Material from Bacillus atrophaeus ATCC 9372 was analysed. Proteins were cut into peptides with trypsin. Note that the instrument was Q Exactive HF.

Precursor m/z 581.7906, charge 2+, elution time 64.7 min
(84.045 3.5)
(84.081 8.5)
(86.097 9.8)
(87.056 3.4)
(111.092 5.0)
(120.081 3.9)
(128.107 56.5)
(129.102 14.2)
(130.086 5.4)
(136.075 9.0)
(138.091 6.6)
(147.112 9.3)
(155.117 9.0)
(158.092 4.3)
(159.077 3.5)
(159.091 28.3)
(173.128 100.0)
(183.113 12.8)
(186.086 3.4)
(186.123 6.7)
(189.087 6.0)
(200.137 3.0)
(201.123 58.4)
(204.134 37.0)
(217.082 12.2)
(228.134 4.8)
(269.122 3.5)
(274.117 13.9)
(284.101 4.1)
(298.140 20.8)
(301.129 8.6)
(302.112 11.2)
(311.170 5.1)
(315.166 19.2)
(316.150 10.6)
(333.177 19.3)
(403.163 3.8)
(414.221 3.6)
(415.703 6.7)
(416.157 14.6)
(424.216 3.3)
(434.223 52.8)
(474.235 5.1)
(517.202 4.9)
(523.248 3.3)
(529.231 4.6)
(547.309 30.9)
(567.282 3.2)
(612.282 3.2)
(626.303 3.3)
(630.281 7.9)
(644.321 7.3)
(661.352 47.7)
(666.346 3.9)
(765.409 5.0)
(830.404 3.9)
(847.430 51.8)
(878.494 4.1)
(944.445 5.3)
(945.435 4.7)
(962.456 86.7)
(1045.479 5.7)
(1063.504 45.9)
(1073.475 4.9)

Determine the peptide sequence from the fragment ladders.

The neutral mass of the precursor (m/z 581.7906, 2+) is 1161.567 Da.

Here is the y series, read from the C-terminus and starting from water plus a proton (19.018):
y1 147.112: +128.094 = K
y2 204.134: +57.022 = G
y3 333.177: +129.043 = E
y4 434.223: +101.046 = T
y5 547.309: +113.086 = L/I
y6 661.352: +114.043 = N
y7 847.430: +186.078 = W
y8 962.456: +115.026 = D
y9 1063.504: +101.048 = T
What is left from the last y ion to MH+: 99.07 = V

b ladder, starting at 1.007 for a proton, read from the N-terminus:
b2 201.123: +200.116 = a gap that may be L/I + S, or T + V (this step gives no order)
b3 316.150: +115.027 = D
b 830.404: +514.254 = an open gap
Interval from the last b ion to the full peptide (MH+ less H2O): 314.16 = a gap that may be K + W (this step gives no order)

Peptide: VTDWNLTEGK | calculated mass: 1161.567 Da. The steps do not tell L from I, so the letters chosen there are not shown by the ladders.

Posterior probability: 99%
Fragment assignments: imm E-H2O at 84.045 | imm K-NH3 at 84.081 | imm L/I at 86.097 | imm N at 87.056 | y1-H2O at 129.102 | y1-NH3 at 130.086 | y1 at 147.112 | imm W at 159.091 | a2 at 173.128 | b2-H2O at 183.113 | y2-H2O at 186.123 | TD-CO internal at 189.087 | NL-CO internal at 200.137 | b2 at 201.123 | y2 at 204.134 | TD internal at 217.082 | NL internal at 228.134 | DW-CO internal at 274.117 | b3-H2O at 298.140 | WN internal at 301.129 | DW internal at 302.112 | y3-H2O at 315.166 | b3 at 316.150 | y3 at 333.177 | TDW internal at 403.163 | y7-NH3 2+ at 415.703 | DWN internal at 416.157 | y7 2+ at 424.216 | y4 at 434.223 | TDWN internal at 517.202 | y9-H2O 2+ at 523.248 | y5 at 547.309 | y6-NH3 at 644.321 | y6 at 661.352 | b7 at 830.404 | y7 at 847.430 | y8-H2O at 944.445 | y8-NH3 at 945.435 | y8 at 962.456 | y9 at 1063.504